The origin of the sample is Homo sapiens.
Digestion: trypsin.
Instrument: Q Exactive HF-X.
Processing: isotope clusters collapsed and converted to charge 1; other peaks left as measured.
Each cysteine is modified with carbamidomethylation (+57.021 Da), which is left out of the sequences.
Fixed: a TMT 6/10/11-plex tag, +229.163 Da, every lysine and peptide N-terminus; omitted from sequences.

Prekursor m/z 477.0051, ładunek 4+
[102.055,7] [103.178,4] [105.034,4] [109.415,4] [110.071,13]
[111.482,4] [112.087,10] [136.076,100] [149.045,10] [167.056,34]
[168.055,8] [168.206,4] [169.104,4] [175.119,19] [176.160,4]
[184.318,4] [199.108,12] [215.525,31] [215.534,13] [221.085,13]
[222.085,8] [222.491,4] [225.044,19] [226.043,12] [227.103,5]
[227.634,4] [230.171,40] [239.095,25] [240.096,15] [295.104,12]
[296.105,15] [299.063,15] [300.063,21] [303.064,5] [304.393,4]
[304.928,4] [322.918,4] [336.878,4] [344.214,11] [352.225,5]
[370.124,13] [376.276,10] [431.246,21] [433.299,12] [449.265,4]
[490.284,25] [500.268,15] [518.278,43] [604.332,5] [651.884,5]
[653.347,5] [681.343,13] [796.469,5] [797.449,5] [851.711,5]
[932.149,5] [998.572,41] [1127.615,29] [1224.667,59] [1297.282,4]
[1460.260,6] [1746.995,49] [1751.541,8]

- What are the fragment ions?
  136.076 = immonium Y; 1224.667 = y9; 518.278 = b3; 998.572 = y7; 230.171 = whole tag; 1127.615 = y8; 490.284 = a3; 431.246 = b2; 175.119 = y1; 500.268 = b3-18; 110.071 = immonium H; 681.343 = b4; 199.108 = int. PE-28; 344.214 = b1; 112.087 = immonium R-17; 102.055 = immonium E; 227.103 = int. PE; 653.347 = a4; 352.225 = y4^2; 449.265 = y6^2

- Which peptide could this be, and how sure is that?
  1. NSSYPETGHGKNR - 0.99